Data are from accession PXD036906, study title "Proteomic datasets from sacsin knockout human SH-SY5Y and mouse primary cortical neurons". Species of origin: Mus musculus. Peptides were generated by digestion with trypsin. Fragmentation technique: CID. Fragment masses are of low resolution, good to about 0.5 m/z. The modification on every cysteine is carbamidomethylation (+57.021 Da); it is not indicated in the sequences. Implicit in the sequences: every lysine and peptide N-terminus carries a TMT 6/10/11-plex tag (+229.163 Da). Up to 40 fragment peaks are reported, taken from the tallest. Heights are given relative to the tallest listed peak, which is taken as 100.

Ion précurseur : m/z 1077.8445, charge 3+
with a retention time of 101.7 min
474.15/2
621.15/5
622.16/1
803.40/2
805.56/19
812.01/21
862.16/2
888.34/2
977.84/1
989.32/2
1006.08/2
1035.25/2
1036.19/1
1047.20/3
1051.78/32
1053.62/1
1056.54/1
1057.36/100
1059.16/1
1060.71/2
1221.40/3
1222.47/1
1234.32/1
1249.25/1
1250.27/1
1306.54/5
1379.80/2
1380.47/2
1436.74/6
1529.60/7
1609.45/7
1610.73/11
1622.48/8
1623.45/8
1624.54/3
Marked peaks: 474.15 y_3; 621.15 y_4; 622.16 y_4 iso1; 805.56 y_12++; 812.01 b_12++; 888.34 b_6; 1006.08 y_15++; 1035.25 b_7; 1036.19 b_7 iso1; 1221.40 b_9; 1222.47 b_9 iso1; 1529.60 b_23++; 1609.45 y_12; 1622.48 b_12; 1623.45 b_12 iso1
Peptide: EINSTNFGECQIPDYQEQDIFLWR
Conf.: strong
Modifications: only the fixed ones
Elemental formula: C141[13C]4H212N35[15N]O46S
Calculated monoisotopic mass: 3230.5182 Da
Error: -2.0 ppm
Matched intensity: 33%
Source protein: Membrane-associated guanylate kinase, WW and PDZ domain-containing protein 1 (Magi1, Q6RHR9)
Residues: 815-838